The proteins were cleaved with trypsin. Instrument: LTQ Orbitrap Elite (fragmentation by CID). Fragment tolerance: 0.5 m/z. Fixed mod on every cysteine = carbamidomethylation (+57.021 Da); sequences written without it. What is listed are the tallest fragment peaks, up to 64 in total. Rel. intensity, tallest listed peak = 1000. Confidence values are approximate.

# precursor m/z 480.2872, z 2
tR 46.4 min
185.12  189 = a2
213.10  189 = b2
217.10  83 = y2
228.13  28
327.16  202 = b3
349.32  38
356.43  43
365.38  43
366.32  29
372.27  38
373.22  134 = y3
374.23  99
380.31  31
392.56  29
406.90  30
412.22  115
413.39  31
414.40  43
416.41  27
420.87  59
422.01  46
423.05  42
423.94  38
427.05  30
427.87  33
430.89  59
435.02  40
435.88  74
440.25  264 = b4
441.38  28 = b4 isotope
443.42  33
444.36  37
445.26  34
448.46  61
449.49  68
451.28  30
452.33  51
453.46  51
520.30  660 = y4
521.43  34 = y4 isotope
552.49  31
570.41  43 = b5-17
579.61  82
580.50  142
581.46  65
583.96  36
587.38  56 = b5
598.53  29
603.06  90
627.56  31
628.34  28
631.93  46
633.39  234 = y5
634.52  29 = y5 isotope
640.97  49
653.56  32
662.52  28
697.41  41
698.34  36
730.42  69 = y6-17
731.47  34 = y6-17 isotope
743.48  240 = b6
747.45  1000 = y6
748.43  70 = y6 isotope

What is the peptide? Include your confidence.
VINLFRPT
Est. probability: 0.99

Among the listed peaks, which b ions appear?
b2, b3, b4, b5 and b6.

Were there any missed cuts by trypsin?
Zero.